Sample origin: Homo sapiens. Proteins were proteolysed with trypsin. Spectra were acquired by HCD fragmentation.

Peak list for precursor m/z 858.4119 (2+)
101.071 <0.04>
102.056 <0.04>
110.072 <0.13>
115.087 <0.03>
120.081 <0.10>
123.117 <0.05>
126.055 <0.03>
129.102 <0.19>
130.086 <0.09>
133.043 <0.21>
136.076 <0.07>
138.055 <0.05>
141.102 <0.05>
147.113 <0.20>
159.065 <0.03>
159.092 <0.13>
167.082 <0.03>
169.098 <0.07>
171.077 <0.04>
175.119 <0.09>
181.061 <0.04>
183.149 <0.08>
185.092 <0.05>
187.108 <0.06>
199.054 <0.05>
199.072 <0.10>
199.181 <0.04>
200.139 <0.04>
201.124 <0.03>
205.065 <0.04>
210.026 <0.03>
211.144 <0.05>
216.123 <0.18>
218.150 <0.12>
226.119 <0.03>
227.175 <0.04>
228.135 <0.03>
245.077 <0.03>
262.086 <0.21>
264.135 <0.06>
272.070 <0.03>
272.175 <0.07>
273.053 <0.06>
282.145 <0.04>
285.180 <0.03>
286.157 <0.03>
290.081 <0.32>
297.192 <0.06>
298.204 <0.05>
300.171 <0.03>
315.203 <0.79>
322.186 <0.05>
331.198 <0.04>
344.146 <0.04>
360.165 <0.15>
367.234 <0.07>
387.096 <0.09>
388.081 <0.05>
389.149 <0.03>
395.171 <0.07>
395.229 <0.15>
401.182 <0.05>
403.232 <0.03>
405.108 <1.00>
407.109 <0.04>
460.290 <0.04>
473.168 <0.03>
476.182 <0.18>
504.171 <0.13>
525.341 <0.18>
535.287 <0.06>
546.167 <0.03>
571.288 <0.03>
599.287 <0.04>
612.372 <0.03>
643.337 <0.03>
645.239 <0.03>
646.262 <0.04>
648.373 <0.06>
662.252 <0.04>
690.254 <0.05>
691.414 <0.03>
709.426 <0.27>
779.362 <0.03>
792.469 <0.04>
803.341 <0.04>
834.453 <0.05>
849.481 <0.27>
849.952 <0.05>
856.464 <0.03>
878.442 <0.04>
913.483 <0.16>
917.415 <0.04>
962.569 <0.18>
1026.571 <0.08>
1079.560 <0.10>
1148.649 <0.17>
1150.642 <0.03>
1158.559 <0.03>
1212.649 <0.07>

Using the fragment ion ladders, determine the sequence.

At charge 2+, a precursor m/z of 858.4119 gives a neutral mass of 1714.809 Da.

y-ion series, C-terminus onward, starting at 19.018 (water plus a proton):
y1 147.113: +128.095 = K
y2 218.150: +71.037 = A
y3 315.203: +97.053 = P
y5 525.341: +210.138 = perhaps L/I + P (order unknown)
y6 612.372: +87.031 = S
y7 709.426: +97.054 = P
y8 856.464: +147.038 = M(+15.99)
y9 913.483: +57.019 = G
y10 1026.571: +113.088 = L/I
y11 1212.649: +186.078 = W
End of the y ladder to MH+: 503.17 = a gap, left open

b-ion series, N-terminus onward, starting at 1.007 (a proton):
b2 290.081: +289.074 = perhaps C(+57.02) + E (order unknown)
b3 405.108: +115.027 = D
b4 504.171: +99.063 = V
b5 690.254: +186.083 = W
b6 803.341: +113.087 = L/I

Reading, N- to C-terminus: <289.074>DVWLGM[Oxidation]PS<210.138>PAK (unresolved stretches are given as masses). L = Leu or Ile.

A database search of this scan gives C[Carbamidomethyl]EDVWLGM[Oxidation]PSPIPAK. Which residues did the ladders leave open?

289.074 Da is C[Carbamidomethyl]E, whose residues add up to 289.073.
210.138 Da is PI, whose residues add up to 210.137.
Whole peptide: calculated 1714.806 Da, measured 1714.809.

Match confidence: 99%
Marked peaks: 102.056 -> Imm-E, 129.102 -> y1-H2O, 130.086 -> y1-NH3, 133.043 -> a1, 141.102 -> internal PA-CO, 147.113 -> y1, 159.092 -> Imm-W, 167.082 -> internal PS-H2O, 169.098 -> internal PA, 183.149 -> internal PI-CO, 185.092 -> internal PS, 200.139 -> y2-H2O, 201.124 -> y2-NH3, 205.065 -> internal GM[Oxidation], 211.144 -> internal PI, 218.150 -> y2, 245.077 -> internal ED, 262.086 -> a2, 264.135 -> internal PSP-H2O, 272.070 -> b2-H2O, 272.175 -> internal WL-CO, 282.145 -> internal PSP, 286.157 -> internal VW, 290.081 -> b2, 297.192 -> y3-H2O, 300.171 -> internal WL, 315.203 -> y3, 344.146 -> internal EDV, 387.096 -> b3-H2O, 389.149 -> internal GM[Oxidation]PS, 395.229 -> internal PSPI, 401.182 -> internal DVW, 405.108 -> b3, 476.182 -> a4, 504.171 -> b4, 525.341 -> y5, 612.372 -> y6, 690.254 -> b5, 691.414 -> y7-H2O, 709.426 -> y7, 803.341 -> b6, 849.481 -> y9-CH4SO, 856.464 -> y8, 913.483 -> y9, 962.569 -> y10-CH4SO, 1026.571 -> y10, 1148.649 -> y11-CH4SO, 1212.649 -> y11